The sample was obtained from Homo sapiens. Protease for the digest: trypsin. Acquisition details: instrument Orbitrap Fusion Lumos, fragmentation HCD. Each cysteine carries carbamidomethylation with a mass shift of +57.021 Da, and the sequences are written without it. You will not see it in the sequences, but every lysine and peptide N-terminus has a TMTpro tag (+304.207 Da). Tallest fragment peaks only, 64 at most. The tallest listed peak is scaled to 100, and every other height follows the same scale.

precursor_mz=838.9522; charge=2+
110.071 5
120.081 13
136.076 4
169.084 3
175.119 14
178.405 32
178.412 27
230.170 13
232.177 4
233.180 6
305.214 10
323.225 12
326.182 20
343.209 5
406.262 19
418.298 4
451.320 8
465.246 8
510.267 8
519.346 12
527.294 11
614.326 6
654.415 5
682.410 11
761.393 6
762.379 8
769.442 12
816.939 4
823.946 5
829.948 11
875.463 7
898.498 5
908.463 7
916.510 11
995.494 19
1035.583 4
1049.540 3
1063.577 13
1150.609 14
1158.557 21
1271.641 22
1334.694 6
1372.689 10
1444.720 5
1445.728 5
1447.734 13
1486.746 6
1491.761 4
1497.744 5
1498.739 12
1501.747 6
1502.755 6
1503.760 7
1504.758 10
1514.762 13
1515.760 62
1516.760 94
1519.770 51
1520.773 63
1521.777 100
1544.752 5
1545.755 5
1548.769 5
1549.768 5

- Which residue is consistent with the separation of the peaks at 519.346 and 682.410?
  Gap 163.064: tyrosine (Y), residue mass 163.063.

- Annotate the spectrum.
  y1 at 175.12 | y3 at 343.21 | y5 at 527.29 | y6 at 614.33 | y7 at 761.39 | y8 at 908.46 | y9 at 995.49 | y10 at 1158.56 | y11 at 1271.64 | b1 at 406.26 | b2 at 519.35 | b3 at 682.41 | b4 at 769.44 | b5 at 916.51 | b6 at 1063.58 | b7 at 1150.61 | b9 at 1334.69 | y3-NH3 at 326.18 | y5-NH3 at 510.27 | b5-H2O at 898.50 | a3 at 654.42 | a6 at 1035.58 | precursor-H2O++ at 829.95 | imm. F at 120.08 | imm. Y at 136.08 | intact tag at 305.21

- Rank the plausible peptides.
  TLYSFFSPSPAR 99%

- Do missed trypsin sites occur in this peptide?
  The peptide contains none.

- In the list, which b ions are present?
  b1, b2, b3, b4, b5, b6, b7 and b9.